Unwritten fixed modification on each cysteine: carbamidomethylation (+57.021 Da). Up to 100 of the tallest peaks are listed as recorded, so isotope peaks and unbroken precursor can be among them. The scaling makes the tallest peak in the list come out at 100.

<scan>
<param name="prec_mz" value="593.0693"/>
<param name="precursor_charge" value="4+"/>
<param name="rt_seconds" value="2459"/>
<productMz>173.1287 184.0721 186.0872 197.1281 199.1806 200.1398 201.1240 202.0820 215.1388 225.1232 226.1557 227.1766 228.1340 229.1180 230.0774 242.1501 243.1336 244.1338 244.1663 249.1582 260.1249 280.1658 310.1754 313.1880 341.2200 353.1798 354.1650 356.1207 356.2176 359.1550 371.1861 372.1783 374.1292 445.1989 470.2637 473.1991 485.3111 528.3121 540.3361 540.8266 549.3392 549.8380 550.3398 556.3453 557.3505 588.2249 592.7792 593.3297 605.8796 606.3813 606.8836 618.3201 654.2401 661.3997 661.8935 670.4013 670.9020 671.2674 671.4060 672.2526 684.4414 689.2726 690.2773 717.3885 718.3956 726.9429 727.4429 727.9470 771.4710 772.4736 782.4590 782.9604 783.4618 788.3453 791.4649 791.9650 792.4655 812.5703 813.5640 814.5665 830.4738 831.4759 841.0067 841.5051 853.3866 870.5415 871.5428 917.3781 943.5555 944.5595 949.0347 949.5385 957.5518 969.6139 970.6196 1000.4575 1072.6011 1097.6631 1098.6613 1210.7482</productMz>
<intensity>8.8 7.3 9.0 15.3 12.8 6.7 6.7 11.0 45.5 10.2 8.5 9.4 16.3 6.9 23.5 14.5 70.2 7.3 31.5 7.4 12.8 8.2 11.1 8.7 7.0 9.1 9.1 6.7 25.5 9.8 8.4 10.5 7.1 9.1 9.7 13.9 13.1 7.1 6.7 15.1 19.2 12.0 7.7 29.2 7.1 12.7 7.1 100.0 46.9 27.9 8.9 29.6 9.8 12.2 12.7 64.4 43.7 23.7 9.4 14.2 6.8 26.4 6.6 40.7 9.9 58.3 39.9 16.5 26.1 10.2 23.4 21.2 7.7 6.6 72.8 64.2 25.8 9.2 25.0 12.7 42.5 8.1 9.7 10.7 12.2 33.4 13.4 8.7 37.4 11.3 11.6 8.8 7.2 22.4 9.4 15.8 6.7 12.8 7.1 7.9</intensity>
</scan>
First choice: NDSGVDTVEIELQVVSKPSKPK
ID confidence: 0.99
Chemical formula: C102H173N27O37; Matched intensity: 72%; Precursor neutral mass: 2368.248 Da; Residues the ladder does not order: N1-D2, S3-G4, P18-K20, P21-K22
Labelled peaks:
173.13,internal TV-CO
200.14,internal QV-CO
201.12,internal TV
202.08,a2
215.14,internal EI-CO
225.12,internal EI-H2O
226.16,y2-H2O
228.13,internal QV
229.12,internal VE
230.08,b2
242.15,internal LQ
243.13,internal EI
244.17,y2
313.19,internal SKP
341.22,internal LQV
354.17,internal EIE-H2O
356.12,b4-H2O
356.22,internal IEL
359.16,internal DSGV
372.18,internal EIE
374.13,b4
470.26,internal ELQV
473.20,b5
485.31,y9++
540.34,y10-H2O++
540.83,y10-NH3++
549.34,y10++
549.84,y10++ isotope
550.34,y10++ 2nd isotope
556.35,y5
557.35,y5 isotope
588.22,b6
605.88,y11++
606.38,y11++ isotope
606.88,y11++ 2nd isotope
661.40,y12-H2O++
661.89,y12-NH3++
670.40,y12++
670.90,y12++ isotope
671.27,b7-H2O
671.41,y12++ 2nd isotope
672.25,b7-NH3
684.44,y6
689.27,b7
690.28,b7 isotope
726.94,y13++
727.44,y13++ isotope
727.95,y13++ 2nd isotope
771.47,y7
772.47,y7 isotope
782.46,y14-H2O++
782.96,y14-H2O++ isotope
783.46,y14-H2O++ 2nd isotope
788.35,b8
791.46,y14++
791.97,y14++ isotope
792.47,y14++ 2nd isotope
841.01,y15++
841.51,y15++ isotope
870.54,y8
871.54,y8 isotope
917.38,b9
949.03,y17++
949.54,y17++ isotope
969.61,y9
970.62,y9 isotope
1097.66,y10
1098.66,y10 isotope
1210.75,y11

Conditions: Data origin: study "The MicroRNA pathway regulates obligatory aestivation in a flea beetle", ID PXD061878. The sample originates from Psylliodes chrysocephalus. Recorded for this sample: material: whole body, adult females (pool of 4). Digestion was done with trypsin. Fragmentation: HCD; instrument: Q Exactive.